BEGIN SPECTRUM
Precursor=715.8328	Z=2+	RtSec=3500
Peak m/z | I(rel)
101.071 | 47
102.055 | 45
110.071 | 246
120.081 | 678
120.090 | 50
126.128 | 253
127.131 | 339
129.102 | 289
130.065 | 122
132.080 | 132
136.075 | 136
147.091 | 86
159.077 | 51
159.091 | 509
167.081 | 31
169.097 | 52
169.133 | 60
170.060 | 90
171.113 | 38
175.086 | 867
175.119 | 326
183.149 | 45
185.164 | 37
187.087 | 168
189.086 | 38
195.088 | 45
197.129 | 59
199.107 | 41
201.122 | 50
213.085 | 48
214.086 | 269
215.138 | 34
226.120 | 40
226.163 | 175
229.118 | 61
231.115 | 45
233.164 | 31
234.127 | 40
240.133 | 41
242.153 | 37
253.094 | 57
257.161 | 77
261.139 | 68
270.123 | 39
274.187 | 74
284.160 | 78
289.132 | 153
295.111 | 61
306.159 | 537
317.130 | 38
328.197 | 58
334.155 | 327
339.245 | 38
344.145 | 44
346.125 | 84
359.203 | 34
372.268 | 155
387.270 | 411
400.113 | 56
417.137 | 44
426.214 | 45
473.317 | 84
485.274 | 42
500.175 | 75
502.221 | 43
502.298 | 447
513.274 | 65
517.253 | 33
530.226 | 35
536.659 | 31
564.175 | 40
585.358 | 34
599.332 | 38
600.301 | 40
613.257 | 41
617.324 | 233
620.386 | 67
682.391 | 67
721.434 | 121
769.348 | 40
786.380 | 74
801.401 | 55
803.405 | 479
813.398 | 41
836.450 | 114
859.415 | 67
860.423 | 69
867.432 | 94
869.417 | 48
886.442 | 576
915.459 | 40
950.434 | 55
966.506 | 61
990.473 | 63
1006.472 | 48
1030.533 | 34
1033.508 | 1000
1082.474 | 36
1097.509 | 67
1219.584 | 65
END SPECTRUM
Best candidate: FWFM[Oxidation]WDDLVR [confident]
Modified residues: oxidation on M4
Formula: C70H91N15O16S
Calculated mass: 1429.6489 Da
Error: +1.5 ppm
Share of listed intensity explained: 48%
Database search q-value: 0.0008
Peak labels:
* 120.081 = imm F
* 159.091 = imm W
* 175.119 = y1
* 257.161 = y2-NH3
* 274.187 = y2
* 306.159 = a2
* 334.155 = b2
* 344.145 = internal-DDL
* 387.270 = y3
* 417.137 = internal-WDD
* 485.274 = y4-NH3
* 502.298 = y4
* 530.226 = internal-WDDL
* 564.175 = internal-M[Oxidation]WDD
* 600.301 = y5-NH3
* 617.324 = y5
* 786.380 = y6-NH3
* 803.405 = y6
* 886.442 = y7-CH4SO
* 950.434 = y7
* 1033.508 = y8-CH4SO
* 1097.509 = y8
* 1219.584 = y9-CH4SO

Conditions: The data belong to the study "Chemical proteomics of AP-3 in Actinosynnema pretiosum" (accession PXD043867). The sample was prepared from Actinosynnema pretiosum. The study asks which proteins of the ansamitocin P-3 (AP-3) producer Actinosynnema pretiosum bind its own product. Cell lysates were photo-crosslinked with an AP-3-derived diazirine-alkyne probe (QG-YNE) or a control probe lacking AP-3 (dead-YNE), enriched on streptavidin, and compared by TMT 2-plex in three assays with different UV exposure times. Recorded for this sample: strain: ATCC 31280; material: mycelium cell lysate; genotype: wild type; extract: photoaffinity probe pull-down, streptavidin enrichment; tmt mix: dead-YNE control probe (126) and QG-YNE AP-3 probe (127). The proteins were cleaved with trypsin. Acquired on Orbitrap Fusion Lumos with HCD.